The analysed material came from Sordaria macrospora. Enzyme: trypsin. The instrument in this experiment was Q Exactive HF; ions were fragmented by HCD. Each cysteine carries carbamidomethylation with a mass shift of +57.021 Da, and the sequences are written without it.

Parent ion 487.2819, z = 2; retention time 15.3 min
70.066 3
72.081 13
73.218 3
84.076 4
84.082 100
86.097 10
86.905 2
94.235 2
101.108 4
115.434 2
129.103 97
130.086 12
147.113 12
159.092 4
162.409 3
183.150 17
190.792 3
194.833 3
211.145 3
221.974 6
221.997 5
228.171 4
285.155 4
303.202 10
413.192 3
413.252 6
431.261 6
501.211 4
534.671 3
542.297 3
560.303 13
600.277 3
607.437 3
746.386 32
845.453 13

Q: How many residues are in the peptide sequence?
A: It contains 8 residues.

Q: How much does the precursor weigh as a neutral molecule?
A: The neutral mass is 972.549 Da, from (m/z − 1.00728) × 2.

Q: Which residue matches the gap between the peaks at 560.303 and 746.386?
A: Taking the difference yields 186.083, in agreement with tryptophan (W), residue mass 186.079.

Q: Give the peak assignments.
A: 147.113 y1 +K, 303.202 y3 +GV, 431.261 y4 +Q, 560.303 y5 +E, 746.386 y6 +W, 845.453 y7 +V, 228.171 b2 +KV, 129.103 y1-H2O, 130.086 y1-NH3, 413.252 y4-H2O, 542.297 y5-H2O, 211.145 b2-NH3, 101.108 a1, 285.155 QGV internal, 501.211 WEQG internal, 72.081 immonium V, 84.082 immonium K-NH3, 159.092 immonium W

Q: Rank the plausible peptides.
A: KVWEQGVK (fairly high)

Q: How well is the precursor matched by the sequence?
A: By calculation the m/z is 487.2769, which means an error of +10.2 ppm.

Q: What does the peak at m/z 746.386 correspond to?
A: mz=746.386; ion=y6; description=the last 6 residues (WEQGVK), charge 1+

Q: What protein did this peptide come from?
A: 60S ribosomal protein L31 (SMACR_01613, A0A8S9A328), residues 69 to 76.

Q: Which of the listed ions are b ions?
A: b2.